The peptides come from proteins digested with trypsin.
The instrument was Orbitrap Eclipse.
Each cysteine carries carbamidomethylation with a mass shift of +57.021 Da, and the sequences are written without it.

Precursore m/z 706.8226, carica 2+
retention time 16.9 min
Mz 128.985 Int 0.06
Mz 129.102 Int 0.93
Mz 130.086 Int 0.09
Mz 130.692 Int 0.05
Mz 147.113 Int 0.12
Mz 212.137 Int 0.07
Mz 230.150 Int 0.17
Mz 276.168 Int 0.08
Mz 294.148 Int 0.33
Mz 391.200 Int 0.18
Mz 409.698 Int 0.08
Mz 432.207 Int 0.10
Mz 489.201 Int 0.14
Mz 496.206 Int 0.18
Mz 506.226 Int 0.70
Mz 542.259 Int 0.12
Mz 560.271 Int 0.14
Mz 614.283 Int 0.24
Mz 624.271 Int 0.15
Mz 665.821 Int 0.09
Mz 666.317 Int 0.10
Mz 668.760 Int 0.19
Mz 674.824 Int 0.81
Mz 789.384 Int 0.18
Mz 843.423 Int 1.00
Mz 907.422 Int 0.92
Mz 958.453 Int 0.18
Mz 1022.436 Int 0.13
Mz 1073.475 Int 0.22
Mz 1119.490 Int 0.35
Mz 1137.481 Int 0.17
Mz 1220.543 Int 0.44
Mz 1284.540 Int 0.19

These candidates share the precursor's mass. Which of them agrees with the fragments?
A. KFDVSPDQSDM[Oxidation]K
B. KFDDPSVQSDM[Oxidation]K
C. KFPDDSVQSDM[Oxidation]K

KFDDPSVQSDM[Oxidation]K, candidate B.

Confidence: 99%
Assigned peaks: 129.10 [y1-H2O]; 130.09 [y1-NH3]; 147.11 [y1]; 230.15 [y2-CH4SO]; 276.17 [b2]; 294.15 [y2]; 391.20 [b3]; 432.21 [y4-CH4SO]; 489.20 [b4-NH3]; 496.21 [y4]; 506.23 [b4]; 560.27 [y5-CH4SO]; 614.28 [PSVQSD internal]; 624.27 [y5]; 674.82 [parent-CH4SO(2+)]; 789.38 [b7]; 843.42 [y8-CH4SO]; 907.42 [y8]; 958.45 [y9-CH4SO]; 1022.44 [y9]; 1073.48 [y10-CH4SO]; 1119.49 [b10]; 1137.48 [y10]; 1220.54 [y11-CH4SO]; 1284.54 [y11]